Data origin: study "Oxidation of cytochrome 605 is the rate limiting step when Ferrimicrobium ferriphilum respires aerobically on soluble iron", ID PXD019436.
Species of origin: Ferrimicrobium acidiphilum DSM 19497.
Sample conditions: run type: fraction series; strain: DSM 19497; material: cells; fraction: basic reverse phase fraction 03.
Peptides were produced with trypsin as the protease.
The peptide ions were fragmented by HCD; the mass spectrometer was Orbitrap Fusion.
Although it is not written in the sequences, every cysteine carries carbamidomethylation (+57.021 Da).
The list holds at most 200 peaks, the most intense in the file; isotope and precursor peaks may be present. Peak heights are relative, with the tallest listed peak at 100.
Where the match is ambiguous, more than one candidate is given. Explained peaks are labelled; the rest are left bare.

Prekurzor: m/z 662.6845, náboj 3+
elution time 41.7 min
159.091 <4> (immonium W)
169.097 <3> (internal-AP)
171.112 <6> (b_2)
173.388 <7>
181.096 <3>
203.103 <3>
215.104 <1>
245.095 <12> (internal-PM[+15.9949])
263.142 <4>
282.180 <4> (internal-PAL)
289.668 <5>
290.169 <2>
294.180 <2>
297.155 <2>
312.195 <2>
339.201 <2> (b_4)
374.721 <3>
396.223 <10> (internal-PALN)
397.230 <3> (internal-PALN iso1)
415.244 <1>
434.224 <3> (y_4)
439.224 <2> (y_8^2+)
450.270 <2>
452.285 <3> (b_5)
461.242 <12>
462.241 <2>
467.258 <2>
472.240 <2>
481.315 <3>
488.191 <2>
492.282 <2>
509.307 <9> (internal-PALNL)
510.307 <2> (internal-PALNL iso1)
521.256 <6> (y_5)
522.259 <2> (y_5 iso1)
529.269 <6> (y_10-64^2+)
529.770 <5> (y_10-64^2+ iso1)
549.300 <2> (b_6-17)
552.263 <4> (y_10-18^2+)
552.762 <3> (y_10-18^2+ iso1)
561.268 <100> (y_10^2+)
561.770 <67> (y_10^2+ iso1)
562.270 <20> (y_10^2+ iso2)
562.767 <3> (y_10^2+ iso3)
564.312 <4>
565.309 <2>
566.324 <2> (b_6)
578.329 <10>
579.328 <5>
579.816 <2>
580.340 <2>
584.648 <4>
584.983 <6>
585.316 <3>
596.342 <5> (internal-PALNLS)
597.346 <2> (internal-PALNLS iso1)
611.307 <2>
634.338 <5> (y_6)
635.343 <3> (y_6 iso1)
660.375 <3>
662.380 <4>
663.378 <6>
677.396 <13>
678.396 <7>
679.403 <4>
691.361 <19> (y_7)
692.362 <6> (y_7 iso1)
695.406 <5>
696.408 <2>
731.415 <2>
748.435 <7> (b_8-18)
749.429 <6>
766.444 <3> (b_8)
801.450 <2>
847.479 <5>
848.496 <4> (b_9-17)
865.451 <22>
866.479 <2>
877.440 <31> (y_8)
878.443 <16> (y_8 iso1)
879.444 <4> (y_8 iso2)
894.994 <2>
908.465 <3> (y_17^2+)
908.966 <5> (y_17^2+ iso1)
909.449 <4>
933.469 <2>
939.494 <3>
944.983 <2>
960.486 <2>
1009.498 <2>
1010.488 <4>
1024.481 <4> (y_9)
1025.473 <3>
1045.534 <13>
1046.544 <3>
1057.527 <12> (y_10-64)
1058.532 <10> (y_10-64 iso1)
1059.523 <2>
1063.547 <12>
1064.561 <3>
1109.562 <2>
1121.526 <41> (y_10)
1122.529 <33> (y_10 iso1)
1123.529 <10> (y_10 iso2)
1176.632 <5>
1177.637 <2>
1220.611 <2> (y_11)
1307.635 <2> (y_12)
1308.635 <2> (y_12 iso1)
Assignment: VAPALNLSVPM[+15.9949]WGLSGTEK
Probability: 98%
PTMs: oxidation on M11
Share of listed intensity explained: 67%
Cleavages seen: 13 of 18
Organism: Ferrimicrobium acidiphilum